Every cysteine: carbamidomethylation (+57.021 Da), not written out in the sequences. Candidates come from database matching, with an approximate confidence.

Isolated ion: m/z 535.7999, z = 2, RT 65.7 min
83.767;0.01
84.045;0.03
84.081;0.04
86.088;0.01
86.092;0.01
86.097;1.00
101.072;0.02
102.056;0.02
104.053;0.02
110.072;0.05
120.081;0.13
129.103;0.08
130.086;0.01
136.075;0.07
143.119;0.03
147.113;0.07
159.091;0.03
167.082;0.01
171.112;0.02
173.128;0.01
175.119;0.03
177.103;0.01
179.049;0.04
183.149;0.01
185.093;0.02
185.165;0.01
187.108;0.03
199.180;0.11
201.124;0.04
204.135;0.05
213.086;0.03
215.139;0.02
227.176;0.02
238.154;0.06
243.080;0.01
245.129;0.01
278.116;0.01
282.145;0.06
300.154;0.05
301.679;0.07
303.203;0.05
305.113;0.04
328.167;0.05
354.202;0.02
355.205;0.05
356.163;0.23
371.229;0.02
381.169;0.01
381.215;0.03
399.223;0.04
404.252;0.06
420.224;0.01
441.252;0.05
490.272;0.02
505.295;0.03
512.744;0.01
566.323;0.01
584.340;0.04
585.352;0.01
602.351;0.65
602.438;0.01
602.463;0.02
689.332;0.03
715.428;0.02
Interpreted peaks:
147.113: y1 +K
204.135: y2 +G
303.203: y3 +V
404.252: y4 +T
505.295: y5 +T
602.351: y6 +P
301.679: y6^2
715.428: y7 +I
243.080: b2 +[-17.0265]-QM
356.163: b3 +L
129.103: y1-18
130.086: y1-17
187.108: y2-17
584.340: y6-18
84.045: a1
328.167: a3
173.128: int TV-28
199.180: int LI-28
201.124: int TV
227.176: int LI
282.145: int PTT-18
300.154: int PTT
399.223: int PTTV
84.081: immonium K-17
86.097: immonium L/I
101.072: immonium Q
104.053: immonium M
What it could be:
1. [-17.0265]-QMLIPTTVGK: 99%
Error: +1.0 ppm; Matched intensity: 75%; Bond coverage: 8 of 9; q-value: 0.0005; Protein: Lysosome-associated membrane glycoprotein 5 (PSYICH_LOCUS13709, A0A9P0D7H6); Position in protein: 181-190

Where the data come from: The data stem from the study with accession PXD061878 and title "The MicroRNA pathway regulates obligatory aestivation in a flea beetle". Biological source: Psylliodes chrysocephalus. Conditions of this sample: material: whole body, adult females (pool of 4). Proteins were subjected to digestion with trypsin. Measured on Q Exactive (HCD).